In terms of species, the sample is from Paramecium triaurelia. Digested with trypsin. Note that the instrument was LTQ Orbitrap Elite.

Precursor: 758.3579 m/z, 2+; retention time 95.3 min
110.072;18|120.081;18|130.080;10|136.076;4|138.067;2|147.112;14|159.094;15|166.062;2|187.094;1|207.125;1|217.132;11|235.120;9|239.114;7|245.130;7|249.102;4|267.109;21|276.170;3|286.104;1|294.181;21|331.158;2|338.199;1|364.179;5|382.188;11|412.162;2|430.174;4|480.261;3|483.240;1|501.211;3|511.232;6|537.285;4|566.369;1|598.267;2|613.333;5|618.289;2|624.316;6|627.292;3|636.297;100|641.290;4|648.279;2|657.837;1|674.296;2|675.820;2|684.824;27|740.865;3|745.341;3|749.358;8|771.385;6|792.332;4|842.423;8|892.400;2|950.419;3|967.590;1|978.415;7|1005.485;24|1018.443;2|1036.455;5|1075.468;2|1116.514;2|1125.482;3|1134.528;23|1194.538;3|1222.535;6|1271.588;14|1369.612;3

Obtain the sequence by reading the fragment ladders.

The neutral mass calculated from the precursor m/z 758.3579 and charge 2+ is 1514.701 Da.

The y ladder begins at 19.018 (water plus a proton) and is read from the C-terminus:
y1 147.112: +128.094 = K
y2 294.181: +147.069 = F
y3 480.261: +186.080 = W
y4 537.285: +57.024 = G
y5 624.316: +87.031 = S
y6 771.385: +147.069 = F
y7 842.423: +71.038 = A
y8 1005.485: +163.062 = Y
y9 1134.528: +129.043 = E
y10 1271.588: +137.060 = H
What is left from the last y ion to MH+: 244.12 = a gap that could be F + P, or L/I + M

b series, read from the N-terminus, beginning at a proton (1.007):
b2 245.130: +244.123 = a gap that could be F + P, or L/I + M
b3 382.188: +137.058 = H
b4 511.232: +129.044 = E
b5 674.296: +163.064 = Y
b7 892.400: +218.104 = a gap that could be A + F
b9 1036.455: +144.055 = a gap that could be G + S
b10 1222.535: +186.080 = W
b11 1369.612: +147.077 = F
From the last b ion to the whole peptide (MH+ - H2O): 128.09 = K

So far the sequence reads {244.123}HEYAFSGWFK, with masses in place of the unread parts.

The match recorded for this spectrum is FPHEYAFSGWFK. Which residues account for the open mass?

Gap 244.123 -> FP (244.121)
Whole peptide: calculated 1514.698 Da, measured 1514.701.

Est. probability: 99%
Assignments:
imm H: 110.072
imm F: 120.081
imm Y: 136.076
y(1): 147.112
imm W: 159.094
int PH-28: 207.125
a(2): 217.132
int PH: 235.120
int HE-28: 239.114
b(2): 245.130
int HE: 267.109
y(2)-18: 276.170
y(2): 294.181
b(3)-18: 364.179
b(3): 382.188
int HEY-18: 412.162
int HEY: 430.174
y(3): 480.261
a(4): 483.240
int HEYA: 501.211
b(4): 511.232
y(4): 537.285
int PHEYA: 598.267
y(5): 624.316
y(10)-18^2: 627.292
y(10)^2: 636.297
b(5): 674.296
y(11)-18^2: 675.820
y(11)^2: 684.824
prec-18^2: 749.358
y(6): 771.385
y(7): 842.423
b(7): 892.400
y(8): 1005.485
b(9)-18: 1018.443
b(9): 1036.455
y(9)-18: 1116.514
y(9): 1134.528
a(10): 1194.538
b(10): 1222.535
y(10): 1271.588
b(11): 1369.612